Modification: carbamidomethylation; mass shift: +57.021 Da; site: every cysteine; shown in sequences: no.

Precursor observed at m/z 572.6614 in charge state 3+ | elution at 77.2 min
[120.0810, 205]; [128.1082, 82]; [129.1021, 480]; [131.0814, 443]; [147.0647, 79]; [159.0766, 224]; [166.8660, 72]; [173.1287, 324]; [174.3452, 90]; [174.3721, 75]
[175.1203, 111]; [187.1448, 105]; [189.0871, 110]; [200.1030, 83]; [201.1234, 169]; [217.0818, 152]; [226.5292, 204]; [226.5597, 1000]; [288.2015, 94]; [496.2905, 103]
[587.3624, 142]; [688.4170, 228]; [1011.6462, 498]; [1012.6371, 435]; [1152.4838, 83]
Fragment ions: y1 +R at 175.1203, y2 +I at 288.2015, y4 +WL at 587.3624, y5 +T at 688.4170, y8 +PLL at 1011.6462, b2 +SA at 159.0766, a2 at 131.0814
Peptide call: SASETTKPLLTWLIR
Match confidence: 90%
Molecular formula: C78H130N20O23
Monoisotopic mass: 1714.9618 Da
Error: +0.3 ppm
Matched intensity: 31%
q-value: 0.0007
Order not fixed by the main ion series: S1-A2, S3-K7, P8-L10, W12-L13

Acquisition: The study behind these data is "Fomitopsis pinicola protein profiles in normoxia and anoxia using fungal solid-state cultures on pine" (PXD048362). Source species: Fomitopsis pinicola. Protein cleavage by trypsin. Tandem mass spectra were obtained on Orbitrap Exploris 480.